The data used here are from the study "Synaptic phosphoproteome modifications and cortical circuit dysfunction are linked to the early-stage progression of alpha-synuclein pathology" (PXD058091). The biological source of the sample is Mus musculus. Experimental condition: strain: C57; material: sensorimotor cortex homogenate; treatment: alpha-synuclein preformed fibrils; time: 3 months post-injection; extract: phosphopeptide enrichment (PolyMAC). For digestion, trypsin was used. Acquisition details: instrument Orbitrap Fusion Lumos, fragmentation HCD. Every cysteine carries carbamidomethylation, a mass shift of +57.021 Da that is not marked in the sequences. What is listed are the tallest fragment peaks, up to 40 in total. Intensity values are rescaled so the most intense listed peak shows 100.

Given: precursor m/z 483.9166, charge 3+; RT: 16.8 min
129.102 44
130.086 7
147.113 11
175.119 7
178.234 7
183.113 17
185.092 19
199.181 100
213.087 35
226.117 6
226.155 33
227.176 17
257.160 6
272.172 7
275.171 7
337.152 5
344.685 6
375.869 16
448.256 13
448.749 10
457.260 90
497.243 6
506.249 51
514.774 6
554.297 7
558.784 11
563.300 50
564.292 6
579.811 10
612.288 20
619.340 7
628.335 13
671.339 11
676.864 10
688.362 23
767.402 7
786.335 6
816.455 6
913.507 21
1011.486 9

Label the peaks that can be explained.
y1+: 147.11
y2+: 275.17
y5+: 619.34
y6+: 786.34
y8+: 1011.49
y8++: 506.25
y10++: 612.29
b2+: 227.18
y1-H2O+: 129.10
y1-NH3+: 130.09
y2-H2O+: 257.16
y6-H3PO4+: 688.36
y6-H3PO4++: 344.69
y7-H3PO4+: 816.46
y8-H3PO4+: 913.51
y8-H3PO4++: 457.26
y8-H2O++: 497.24
y9-H3PO4++: 514.77
y10-H3PO4++: 563.30
a2+: 199.18
internal PD-CO: 185.09
internal PD: 213.09
internal PK: 226.16

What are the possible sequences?
LIPDPKS[Phospho]ESKQK (85%) / LIPDPKSES[Phospho]KQK (15%)
The peaks do not settle the modification site.

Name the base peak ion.
Ion: a2+. m/z: 199.181. Corresponds to the first 2 residues (LI), charge 1+, minus CO.